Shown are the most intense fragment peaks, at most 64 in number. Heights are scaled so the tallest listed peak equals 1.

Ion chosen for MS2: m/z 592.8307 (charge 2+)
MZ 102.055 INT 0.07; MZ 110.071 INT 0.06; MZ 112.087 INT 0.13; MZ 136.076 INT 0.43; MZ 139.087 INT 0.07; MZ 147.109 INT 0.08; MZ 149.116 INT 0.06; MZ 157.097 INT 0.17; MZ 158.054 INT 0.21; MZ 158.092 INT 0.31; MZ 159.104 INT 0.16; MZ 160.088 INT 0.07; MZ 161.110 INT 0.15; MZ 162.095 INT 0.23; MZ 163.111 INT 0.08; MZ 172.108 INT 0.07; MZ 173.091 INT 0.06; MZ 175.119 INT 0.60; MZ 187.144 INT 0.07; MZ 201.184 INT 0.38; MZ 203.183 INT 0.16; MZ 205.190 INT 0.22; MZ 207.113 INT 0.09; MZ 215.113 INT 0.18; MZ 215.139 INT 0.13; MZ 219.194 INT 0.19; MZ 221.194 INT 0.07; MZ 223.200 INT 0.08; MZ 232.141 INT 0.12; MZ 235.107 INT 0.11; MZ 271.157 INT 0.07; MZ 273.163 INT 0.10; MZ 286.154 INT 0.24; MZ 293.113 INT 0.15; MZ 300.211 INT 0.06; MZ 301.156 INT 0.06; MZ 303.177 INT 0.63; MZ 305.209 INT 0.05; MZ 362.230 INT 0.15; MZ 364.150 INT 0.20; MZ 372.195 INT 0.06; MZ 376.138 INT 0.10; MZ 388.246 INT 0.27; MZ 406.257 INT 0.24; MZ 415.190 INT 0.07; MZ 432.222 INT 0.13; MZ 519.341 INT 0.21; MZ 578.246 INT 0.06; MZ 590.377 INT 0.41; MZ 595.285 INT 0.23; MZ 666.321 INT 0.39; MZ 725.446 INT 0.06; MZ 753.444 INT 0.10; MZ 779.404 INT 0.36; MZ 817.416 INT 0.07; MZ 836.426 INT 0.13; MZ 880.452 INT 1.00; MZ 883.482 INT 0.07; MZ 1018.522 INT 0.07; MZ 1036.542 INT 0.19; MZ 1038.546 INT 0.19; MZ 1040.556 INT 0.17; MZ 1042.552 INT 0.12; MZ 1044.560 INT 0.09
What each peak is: 175.119 = y1, 232.141 = y2, 303.177 = y3, 432.222 = y4, 595.285 = y5, 666.321 = y6, 779.404 = y7, 406.257 = b1, 519.341 = b2, 590.377 = b3, 753.444 = b4, 158.092 = y1-NH3, 215.113 = y2-NH3, 286.154 = y3-NH3, 415.190 = y4-NH3, 578.246 = y5-NH3, 725.446 = a4, 207.113 = internal AY-CO, 235.107 = internal AY, 293.113 = internal YE, 364.150 = internal AYE, 102.055 = immonium E, 112.087 = immonium R-NH3, 136.076 = immonium Y
Candidate sequences: {"[iTRAQ8plex]-TLAYEAGR": "99%"}
PTMs: an iTRAQ 8-plex tag on the N-terminus; Formula: C45[13C]7H85N14[15N]O16; Precursor error: -3.0 ppm; Bonds covered: 7 of 7; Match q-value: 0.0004; Taxon: Phaeodactylum tricornutum

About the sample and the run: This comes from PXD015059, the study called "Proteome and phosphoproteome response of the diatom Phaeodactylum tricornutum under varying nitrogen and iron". organism=Phaeodactylum tricornutum. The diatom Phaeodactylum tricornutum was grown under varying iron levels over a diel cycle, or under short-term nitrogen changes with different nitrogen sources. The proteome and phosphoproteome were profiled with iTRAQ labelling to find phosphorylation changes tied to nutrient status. Sample details: material: cells. The proteins were cleaved with trypsin. The instrument in this experiment was LTQ Orbitrap Velos.